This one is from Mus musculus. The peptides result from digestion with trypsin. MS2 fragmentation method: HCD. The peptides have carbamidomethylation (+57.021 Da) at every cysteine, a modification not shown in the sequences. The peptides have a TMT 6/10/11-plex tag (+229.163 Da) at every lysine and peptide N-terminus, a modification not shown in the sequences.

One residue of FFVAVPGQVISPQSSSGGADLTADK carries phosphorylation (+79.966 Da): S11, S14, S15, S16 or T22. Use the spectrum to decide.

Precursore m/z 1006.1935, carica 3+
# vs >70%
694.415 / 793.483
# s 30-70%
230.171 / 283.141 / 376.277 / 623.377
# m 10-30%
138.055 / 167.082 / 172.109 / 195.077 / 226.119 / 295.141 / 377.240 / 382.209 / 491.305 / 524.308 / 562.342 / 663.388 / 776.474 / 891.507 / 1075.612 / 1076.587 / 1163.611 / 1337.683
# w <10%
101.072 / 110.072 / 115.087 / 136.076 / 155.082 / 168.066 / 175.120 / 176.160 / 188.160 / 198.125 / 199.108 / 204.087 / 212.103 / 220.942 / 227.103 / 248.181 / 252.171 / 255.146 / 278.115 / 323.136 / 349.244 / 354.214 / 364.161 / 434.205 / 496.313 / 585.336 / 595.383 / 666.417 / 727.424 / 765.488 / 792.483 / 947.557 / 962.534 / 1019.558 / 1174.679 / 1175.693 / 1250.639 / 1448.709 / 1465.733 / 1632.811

What is seen for y12+ at 1337.683 and y13+ at 1465.733 fits S11 and does not fit S14. The evidence from y11+ at 1250.639, y12+ at 1337.683 and y13+ at 1465.733 fits S11 and not S15. Supporting ion data: y10+ at 1163.611, y11+ at 1250.639 and y12+ at 1337.683. Fit: S11, not S16. Localized to S11: FFVAVPGQVIS[Phospho]PQSSSGGADLTADK.

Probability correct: 0.99
Explained peaks: 376.277 -> y1+ +K, 491.305 -> y2+ +D, 562.342 -> y3+ +A, 663.388 -> y4+ +T, 776.474 -> y5+ +L, 891.507 -> y6+ +D, 962.534 -> y7+ +A, 1019.558 -> y8+ +G, 1076.587 -> y9+ +G, 1163.611 -> y10+ +S, 1250.639 -> y11+ +S, 1337.683 -> y12+ +S, 1465.733 -> y13+ +Q, 377.240 -> b1+ +F, 524.308 -> b2+ +F, 623.377 -> b3+ +V, 694.415 -> b4+ +A, 793.483 -> b5+ +V, 947.557 -> b7+ +PG, 1075.612 -> b8+ +Q, 1174.679 -> b9+ +V, 1448.709 -> y13-NH3+, 349.244 -> a1+, 496.313 -> a2+, 595.383 -> a3+, 666.417 -> a4+, 765.488 -> a5+, 155.082 -> internal PG, 198.125 -> internal PQ-CO, 226.119 -> internal PQ, 283.141 -> internal PGQ, 382.209 -> internal VPGQ, 101.072 -> immonium Q, 230.171 -> intact tag